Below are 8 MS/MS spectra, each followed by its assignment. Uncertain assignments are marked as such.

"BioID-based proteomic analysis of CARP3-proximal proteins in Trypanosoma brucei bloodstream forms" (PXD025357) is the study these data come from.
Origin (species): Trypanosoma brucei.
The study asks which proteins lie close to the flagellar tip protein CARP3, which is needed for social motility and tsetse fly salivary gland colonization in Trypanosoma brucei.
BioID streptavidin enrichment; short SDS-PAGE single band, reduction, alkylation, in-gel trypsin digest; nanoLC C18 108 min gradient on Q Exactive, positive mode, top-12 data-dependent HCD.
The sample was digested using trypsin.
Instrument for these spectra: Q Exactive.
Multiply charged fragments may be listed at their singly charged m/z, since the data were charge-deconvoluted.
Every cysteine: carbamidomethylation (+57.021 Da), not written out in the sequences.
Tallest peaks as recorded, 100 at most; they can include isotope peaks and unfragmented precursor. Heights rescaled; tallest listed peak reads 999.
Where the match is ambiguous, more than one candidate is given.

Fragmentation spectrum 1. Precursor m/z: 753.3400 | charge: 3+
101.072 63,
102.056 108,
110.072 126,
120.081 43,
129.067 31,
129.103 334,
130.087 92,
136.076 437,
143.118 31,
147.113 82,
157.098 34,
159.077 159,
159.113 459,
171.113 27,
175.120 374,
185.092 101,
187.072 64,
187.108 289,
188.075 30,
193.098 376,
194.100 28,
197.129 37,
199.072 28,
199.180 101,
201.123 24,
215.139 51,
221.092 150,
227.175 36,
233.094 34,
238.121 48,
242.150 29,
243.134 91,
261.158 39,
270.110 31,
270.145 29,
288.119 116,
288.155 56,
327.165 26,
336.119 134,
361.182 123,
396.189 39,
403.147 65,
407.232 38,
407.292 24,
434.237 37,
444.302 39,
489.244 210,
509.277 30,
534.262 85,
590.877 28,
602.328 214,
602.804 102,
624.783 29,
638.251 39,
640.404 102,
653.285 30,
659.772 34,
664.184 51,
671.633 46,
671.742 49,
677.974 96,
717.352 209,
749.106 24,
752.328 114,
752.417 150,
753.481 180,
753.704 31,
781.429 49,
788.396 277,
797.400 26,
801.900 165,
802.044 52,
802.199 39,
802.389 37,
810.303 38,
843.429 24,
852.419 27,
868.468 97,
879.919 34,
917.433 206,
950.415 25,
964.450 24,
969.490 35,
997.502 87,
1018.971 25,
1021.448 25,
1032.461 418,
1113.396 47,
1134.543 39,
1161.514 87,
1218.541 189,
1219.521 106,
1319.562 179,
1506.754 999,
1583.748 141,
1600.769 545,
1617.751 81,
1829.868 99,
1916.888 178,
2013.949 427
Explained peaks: 1506.754 (y14) | 136.076 (Y immonium) | 193.098 (a2) | 175.120 (y1) | 917.433 (y17-NH3++) | 221.092 (b2) | 336.119 (b3) | 110.072 (H immonium) | 288.119 (internal DAT) | 102.056 (E immonium) | 868.468 (y8) | 997.502 (y9) | 1617.751 (y15-NH3) | 403.147 (internal DATD) | 101.072 (Q immonium) | 781.429 (y7) | 434.237 (y4) | 270.110 (internal DAT-H2O) | 194.100 (a2 M+1) | 1018.971 (y19++)
Peptide call: GYDATDQGVSEHESPLHASTR at M+1 - confident, 99%
Protein's organism: Trypanosoma brucei
Residues whose order the peaks leave open: G1-Y2, A4-Q7, G8-H12, P15-H17, A18-T20

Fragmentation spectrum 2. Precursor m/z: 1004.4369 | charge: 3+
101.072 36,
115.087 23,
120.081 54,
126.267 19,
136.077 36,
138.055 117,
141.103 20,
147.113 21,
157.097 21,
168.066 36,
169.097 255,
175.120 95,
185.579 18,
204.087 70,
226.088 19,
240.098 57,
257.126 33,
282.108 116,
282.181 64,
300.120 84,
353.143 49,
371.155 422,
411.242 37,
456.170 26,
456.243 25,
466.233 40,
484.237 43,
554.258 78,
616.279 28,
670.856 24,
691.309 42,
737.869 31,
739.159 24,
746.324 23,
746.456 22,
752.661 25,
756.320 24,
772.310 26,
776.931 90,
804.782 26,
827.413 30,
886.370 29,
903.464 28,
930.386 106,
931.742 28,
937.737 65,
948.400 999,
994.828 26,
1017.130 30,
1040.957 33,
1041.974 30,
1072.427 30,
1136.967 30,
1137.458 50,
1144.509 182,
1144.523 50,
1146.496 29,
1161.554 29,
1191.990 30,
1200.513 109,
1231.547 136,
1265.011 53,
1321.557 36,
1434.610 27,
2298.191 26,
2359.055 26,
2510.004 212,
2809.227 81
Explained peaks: 948.400 (y7) | 371.155 (b4) | 169.097 (internal PA) | 1231.547 (y10) | 282.108 (b3-H2O) | 1200.513 (y21++) | 930.386 (y7-H2O) | 175.120 (y1) | 300.120 (b3) | 2809.227 (y25) | 554.258 (y4) | 282.181 (internal PAI) | 120.081 (F immonium) | 1144.523 (y9) | 353.143 (b4-H2O) | 484.237 (b5) | 691.309 (y5) | 466.233 (b5-H2O) | 101.072 (Q immonium) | 136.077 (Y immonium) | 257.126 (internal QQ) | 1191.990 (y21-NH3++) | 616.279 (y10++) | 456.243 (a5) | 141.103 (internal PA-CO)
Peptide call: DSPAIQQESSDFATTSDSPVPCHYSQ[Deamidated]R - fairly confident, 85%
Mass error: +0.1 ppm
Protein's organism: Trypanosoma brucei
Residues whose order the peaks leave open: D1-S2, Q7-D17, P19-V20, P21-C22, Y24-Q26

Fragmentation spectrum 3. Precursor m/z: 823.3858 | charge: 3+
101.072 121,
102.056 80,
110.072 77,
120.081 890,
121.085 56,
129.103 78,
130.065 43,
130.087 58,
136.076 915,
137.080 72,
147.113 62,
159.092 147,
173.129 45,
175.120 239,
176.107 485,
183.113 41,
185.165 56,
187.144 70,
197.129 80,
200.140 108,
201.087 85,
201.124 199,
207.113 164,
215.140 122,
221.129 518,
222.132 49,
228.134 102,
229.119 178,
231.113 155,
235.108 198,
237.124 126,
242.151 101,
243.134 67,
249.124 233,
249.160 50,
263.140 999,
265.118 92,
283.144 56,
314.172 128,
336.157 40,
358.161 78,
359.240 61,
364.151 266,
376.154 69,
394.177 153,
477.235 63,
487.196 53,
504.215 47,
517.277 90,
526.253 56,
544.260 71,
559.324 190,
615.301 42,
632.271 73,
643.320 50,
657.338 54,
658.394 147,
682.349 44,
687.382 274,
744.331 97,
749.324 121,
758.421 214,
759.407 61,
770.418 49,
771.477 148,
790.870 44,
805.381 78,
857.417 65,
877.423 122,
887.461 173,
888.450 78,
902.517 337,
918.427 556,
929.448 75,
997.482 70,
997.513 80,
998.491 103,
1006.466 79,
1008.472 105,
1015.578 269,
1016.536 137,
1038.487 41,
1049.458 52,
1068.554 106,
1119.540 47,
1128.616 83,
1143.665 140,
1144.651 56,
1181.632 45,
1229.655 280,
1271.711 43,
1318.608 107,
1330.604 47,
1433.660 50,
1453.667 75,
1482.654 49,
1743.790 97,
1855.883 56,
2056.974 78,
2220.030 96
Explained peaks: 263.140 (y2) | 136.076 (Y immonium) | 120.081 (F immonium) | 221.129 (a2) | 364.151 (internal YAE) | 249.124 (b2) | 231.113 (b2-H2O) | 394.177 (b3-H2O) | 314.172 (internal AEI) | 877.423 (y7) | 749.324 (y6) | 101.072 (Q immonium) | 1743.790 (y14) | 2220.030 (y18) | 102.056 (E immonium) | 1006.466 (y8) | 2056.974 (y17) | 110.072 (H immonium) | 137.080 (Y immonium M+1) | 477.235 (internal YAEI) | 121.085 (F immonium M+1) | 487.196 (internal HEGY) | 1433.660 (y12) | 222.132 (a2 M+1) | 1119.540 (y9) | 790.870 (y13++) | 336.157 (internal TYA)
Peptide call: FTYAEIYFDQAIEKHEGYPF - confident, 99%
Mass error: -0.7 ppm
Protein's organism: Trypanosoma brucei
Residues whose order the peaks leave open: F1-T2, A4-I6, D9-A11, H15-Y18, P19-F20

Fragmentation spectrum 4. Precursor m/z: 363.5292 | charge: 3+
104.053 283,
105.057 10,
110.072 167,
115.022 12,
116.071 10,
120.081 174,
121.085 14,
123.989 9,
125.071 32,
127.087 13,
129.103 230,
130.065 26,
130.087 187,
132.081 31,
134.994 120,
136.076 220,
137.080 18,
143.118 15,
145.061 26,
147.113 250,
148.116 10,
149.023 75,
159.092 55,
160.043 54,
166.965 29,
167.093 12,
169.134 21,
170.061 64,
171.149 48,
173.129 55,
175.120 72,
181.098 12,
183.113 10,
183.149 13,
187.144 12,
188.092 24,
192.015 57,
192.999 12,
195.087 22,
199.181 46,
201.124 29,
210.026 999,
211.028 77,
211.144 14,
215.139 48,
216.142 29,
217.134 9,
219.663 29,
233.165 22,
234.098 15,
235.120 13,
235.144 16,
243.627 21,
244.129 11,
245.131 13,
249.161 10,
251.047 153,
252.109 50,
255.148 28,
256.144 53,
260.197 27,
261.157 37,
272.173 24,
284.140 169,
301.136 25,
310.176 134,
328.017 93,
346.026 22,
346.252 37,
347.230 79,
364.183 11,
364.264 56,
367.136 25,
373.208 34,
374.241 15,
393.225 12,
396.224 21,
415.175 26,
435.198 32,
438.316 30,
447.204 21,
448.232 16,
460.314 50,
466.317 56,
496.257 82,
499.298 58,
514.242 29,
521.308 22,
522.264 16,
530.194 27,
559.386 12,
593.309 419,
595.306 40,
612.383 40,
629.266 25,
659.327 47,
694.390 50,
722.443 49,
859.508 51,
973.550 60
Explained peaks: 147.113 (y1) | 129.103 (y1-H2O) | 136.076 (Y immonium) | 130.087 (y1-NH3) | 110.072 (H immonium) | 347.230 (y3) | 973.550 (y9) | 859.508 (y7) | 460.314 (y4) | 252.109 (internal GGH) | 722.443 (y6) | 530.194 (b5) | 260.197 (y2) | 415.175 (internal GGHY) | 145.061 (a2) | 629.266 (b6) | 367.136 (b4) | 137.080 (Y immonium M+1) | 559.386 (y5) | 148.116 (y1 M+1)
Peptide call: N[Deamidated]GGHYVISIK - confident, 98%
Mass error: -0.4 ppm
Protein's organism: Trypanosoma brucei
Residues whose order the peaks leave open: none

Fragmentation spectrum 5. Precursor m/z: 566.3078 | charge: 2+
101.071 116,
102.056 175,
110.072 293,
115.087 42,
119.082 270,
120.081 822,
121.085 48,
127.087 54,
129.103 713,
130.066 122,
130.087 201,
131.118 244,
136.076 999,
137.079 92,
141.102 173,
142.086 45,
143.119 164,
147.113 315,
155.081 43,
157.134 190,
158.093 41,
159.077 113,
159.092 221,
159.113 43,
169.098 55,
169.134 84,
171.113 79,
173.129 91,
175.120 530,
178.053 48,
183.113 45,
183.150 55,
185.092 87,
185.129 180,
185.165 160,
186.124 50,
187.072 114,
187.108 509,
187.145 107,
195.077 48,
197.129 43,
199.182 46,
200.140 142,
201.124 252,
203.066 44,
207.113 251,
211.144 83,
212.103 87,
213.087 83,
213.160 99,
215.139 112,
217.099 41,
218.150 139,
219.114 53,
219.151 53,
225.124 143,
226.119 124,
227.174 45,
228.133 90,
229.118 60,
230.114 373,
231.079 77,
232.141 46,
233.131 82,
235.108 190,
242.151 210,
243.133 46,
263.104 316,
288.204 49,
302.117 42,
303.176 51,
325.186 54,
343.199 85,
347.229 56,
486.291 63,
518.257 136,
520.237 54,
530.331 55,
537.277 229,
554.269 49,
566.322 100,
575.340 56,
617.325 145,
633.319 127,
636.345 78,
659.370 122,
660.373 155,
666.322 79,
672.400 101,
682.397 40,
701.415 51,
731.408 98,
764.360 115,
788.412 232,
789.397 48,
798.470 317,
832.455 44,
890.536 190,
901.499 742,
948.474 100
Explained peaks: 901.499 (y7) | 175.120 (y1) | 230.114 (b2) | 788.412 (y6) | 102.056 (E immonium) | 660.373 (y5 M+1) | 659.370 (y5) | 101.071 (Q immonium) | 212.103 (b2-H2O) | 343.199 (b3) | 213.087 (b2-NH3) | 530.331 (y4) | 325.186 (b3-H2O) | 288.204 (y2) | 158.093 (y1-NH3)
Peptide call: TQLEEELLR at M+1 - confident, 99%
Protein's organism: Trypanosoma brucei
Residues whose order the peaks leave open: T1-Q2, E6-L7

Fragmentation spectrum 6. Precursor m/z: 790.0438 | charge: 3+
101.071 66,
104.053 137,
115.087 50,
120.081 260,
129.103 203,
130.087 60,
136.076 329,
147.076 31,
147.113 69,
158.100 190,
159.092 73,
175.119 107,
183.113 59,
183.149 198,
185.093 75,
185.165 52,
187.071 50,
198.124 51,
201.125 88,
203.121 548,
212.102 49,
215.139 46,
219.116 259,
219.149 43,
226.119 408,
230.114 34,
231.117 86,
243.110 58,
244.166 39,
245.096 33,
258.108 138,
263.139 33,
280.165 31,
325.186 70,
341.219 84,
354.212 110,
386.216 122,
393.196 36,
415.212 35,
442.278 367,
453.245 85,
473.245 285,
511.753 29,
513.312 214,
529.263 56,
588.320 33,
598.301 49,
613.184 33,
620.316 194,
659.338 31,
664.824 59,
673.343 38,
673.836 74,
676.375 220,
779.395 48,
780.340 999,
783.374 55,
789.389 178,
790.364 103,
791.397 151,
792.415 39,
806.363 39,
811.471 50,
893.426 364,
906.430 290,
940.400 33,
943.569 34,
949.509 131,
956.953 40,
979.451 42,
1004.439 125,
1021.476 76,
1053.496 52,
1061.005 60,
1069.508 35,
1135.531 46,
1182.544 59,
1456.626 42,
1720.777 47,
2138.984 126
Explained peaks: 203.121 (a2) | 442.278 (y4) | 136.076 (Y immonium) | 906.430 (y8) | 120.081 (F immonium) | 676.375 (y6) | 513.312 (y5) | 104.053 (M immonium) | 354.212 (internal PQK) | 175.119 (y1) | 231.117 (b2) | 325.186 (internal VPQ) | 101.071 (Q immonium) | 1061.005 (y18-NH3++) | 1053.496 (y9) | 598.301 (internal PQKPM[Oxidation]) | 1135.531 (y10-NH3) | 956.953 (y16++) | 1069.508 (y18++)
Peptide call: MVPQKPM[Oxidation]CVEVFN[Deamidated]DYAPLGR - fairly confident, 85%
Mass error: +1.4 ppm
Residues whose order the peaks leave open: M1-V2, P3-Q4, K5-V11, N13-D14, P17-G19

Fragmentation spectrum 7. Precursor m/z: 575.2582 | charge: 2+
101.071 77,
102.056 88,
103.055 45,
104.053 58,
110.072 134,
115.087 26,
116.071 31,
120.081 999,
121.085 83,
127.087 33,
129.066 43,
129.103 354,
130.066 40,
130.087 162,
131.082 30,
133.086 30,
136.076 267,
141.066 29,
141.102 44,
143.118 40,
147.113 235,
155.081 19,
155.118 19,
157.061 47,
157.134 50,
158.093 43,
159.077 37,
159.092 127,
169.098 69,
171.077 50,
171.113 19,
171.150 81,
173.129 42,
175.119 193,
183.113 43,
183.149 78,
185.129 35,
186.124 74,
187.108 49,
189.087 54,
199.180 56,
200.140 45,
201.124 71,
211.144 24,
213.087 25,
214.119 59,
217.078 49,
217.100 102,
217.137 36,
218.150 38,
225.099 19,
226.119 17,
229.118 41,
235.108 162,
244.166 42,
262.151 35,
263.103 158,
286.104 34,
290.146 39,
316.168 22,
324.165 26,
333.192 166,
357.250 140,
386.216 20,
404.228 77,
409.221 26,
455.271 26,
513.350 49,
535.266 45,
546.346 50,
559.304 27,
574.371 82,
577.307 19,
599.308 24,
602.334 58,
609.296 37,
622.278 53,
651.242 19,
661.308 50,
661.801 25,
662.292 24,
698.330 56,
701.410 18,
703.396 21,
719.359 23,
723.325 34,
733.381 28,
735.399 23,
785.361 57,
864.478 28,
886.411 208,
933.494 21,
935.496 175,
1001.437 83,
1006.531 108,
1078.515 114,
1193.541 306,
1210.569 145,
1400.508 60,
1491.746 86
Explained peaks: 120.081 (F immonium) | 129.103 (y1-H2O) | 136.076 (Y immonium) | 147.113 (y1) | 886.411 (y7) | 333.192 (y2) | 130.087 (y1-NH3) | 235.108 (a2) | 263.103 (b2) | 159.092 (W immonium) | 121.085 (F immonium M+1) | 1001.437 (y8) | 404.228 (y3) | 104.053 (M immonium) | 785.361 (y6) | 698.330 (y5) | 535.266 (y4) | 316.168 (y2-NH3) | 386.216 (y3-H2O)
Peptide call: FDTSYMAWK at M+1 - confident, 99%
Protein's organism: Trypanosoma brucei
Residues whose order the peaks leave open: none

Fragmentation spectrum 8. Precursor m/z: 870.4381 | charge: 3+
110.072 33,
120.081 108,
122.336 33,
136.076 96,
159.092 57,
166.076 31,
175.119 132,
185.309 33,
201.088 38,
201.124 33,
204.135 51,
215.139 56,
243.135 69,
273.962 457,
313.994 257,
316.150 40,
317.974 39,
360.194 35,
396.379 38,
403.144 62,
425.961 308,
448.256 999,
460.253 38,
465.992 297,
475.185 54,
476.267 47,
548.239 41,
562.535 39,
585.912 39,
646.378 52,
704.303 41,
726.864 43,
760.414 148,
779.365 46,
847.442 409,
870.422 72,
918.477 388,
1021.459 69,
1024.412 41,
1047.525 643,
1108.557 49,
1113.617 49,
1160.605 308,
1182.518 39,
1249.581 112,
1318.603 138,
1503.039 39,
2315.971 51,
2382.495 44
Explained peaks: 1047.525 (y10) | 847.442 (y8) | 918.477 (y9) | 1160.605 (y11) | 760.414 (y7) | 1318.603 (b12-H2O) | 175.119 (y1) | 1249.581 (b11) | 1021.459 (b9) | 243.135 (b2) | 215.139 (a2) | 646.378 (y6) | 476.267 (y4) | 779.365 (b7) | 316.150 (internal IDS) | 201.088 (internal EA) | 110.072 (H immonium) | 201.124 (internal SI)
Peptide call: IEN[Deamidated]HQGVQNIDSIIEASNGIMVAR - tentative, 55%; IENHQ[Deamidated]GVQNIDSIIEASNGIMVAR - doubtful, 35%
The site of the modification is ambiguous.